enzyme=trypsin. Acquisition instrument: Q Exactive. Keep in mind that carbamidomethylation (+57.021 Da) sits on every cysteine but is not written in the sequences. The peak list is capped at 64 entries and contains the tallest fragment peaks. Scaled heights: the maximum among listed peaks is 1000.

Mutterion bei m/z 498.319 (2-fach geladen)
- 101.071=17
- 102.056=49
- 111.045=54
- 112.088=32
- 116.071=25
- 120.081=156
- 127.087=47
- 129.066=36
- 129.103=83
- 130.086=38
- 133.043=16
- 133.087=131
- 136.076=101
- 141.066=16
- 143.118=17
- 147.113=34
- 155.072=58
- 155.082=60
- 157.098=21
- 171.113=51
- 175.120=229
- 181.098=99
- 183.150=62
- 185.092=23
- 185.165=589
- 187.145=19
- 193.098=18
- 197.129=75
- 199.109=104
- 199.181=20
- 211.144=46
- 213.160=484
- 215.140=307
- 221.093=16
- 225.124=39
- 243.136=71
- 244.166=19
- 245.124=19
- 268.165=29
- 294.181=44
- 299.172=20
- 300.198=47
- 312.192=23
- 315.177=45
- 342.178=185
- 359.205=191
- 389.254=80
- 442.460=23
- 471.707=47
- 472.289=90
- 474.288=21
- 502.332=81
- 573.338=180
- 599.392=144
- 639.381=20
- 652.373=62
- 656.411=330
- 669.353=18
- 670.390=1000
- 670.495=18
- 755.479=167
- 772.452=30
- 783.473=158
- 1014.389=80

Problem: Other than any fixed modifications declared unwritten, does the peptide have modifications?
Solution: No, none to report.

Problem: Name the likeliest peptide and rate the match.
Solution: IVIPTIPSR
Assignment confidence: 99%

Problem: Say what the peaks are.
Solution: 175.12 is y1, 359.21 is y3, 472.29 is y4, 573.34 is y5, 670.39 is y6, 783.47 is y7, 213.16 is b2, 245.12 is y2-NH3, 342.18 is y3-NH3, 652.37 is y6-H2O, 185.17 is a2, 157.10 is int(PS-CO), 171.11 is int(PT-CO), 181.10 is int(PT-H2O), 183.15 is int(IP-CO), 185.09 is int(PS), 187.15 is int(TI-CO), 197.13 is int(TI-H2O), 199.11 is int(PT), 211.14 is int(IP), 215.14 is int(TI), 294.18 is int(IPT-H2O), 312.19 is int(IPT), 112.09 is immonium R-NH3

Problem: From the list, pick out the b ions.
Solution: b2.

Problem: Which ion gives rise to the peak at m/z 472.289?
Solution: For m/z 472.289, the assignment is y4: the last 4 residues (IPSR), charge 1+.